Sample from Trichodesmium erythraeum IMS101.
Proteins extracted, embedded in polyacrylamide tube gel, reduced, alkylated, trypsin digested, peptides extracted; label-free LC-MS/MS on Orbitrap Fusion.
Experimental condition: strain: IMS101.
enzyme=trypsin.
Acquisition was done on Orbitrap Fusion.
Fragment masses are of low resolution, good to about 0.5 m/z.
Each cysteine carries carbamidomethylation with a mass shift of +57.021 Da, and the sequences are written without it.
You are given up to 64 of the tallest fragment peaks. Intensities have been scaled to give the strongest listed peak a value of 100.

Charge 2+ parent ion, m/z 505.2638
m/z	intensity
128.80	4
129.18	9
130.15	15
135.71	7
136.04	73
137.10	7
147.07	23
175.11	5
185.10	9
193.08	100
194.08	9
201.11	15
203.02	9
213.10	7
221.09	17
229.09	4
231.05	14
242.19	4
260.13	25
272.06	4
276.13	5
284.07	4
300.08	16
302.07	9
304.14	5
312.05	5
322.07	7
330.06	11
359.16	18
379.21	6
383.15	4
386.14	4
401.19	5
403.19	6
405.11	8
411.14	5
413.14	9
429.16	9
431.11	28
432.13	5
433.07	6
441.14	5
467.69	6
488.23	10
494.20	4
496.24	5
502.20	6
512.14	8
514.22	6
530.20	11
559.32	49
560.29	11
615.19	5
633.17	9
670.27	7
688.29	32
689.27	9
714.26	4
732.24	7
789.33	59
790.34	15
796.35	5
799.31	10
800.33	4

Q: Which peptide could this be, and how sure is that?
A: GYTEAEVLK
Confidence: near certain

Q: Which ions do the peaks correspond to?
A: 147.07 y1, 260.13 y2, 359.16 y3, 488.23 y4, 559.32 y5, 688.29 y6, 789.33 y7, 221.09 b2, 322.07 b3, 242.19 y2-H2O, 670.27 y6-H2O, 203.02 b2-H2O, 304.14 b3-H2O, 433.07 b4-H2O, 633.17 b6-H2O, 732.24 b7-H2O, 193.08 a2, 494.20 a5, 496.24 precursor-H2O 2+, 136.04 imm. Y, 560.29 y5 isotope, 689.27 y6 isotope, 790.34 y7 isotope

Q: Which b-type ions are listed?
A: b2 and b3.

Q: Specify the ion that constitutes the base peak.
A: m/z 193.08 is assigned as a2, that is, the first 2 residues (GY), charge 1+, minus CO.

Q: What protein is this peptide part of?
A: Phosphoribulokinase/uridine kinase (Tery_1845, Q114H3), residues 148 to 156.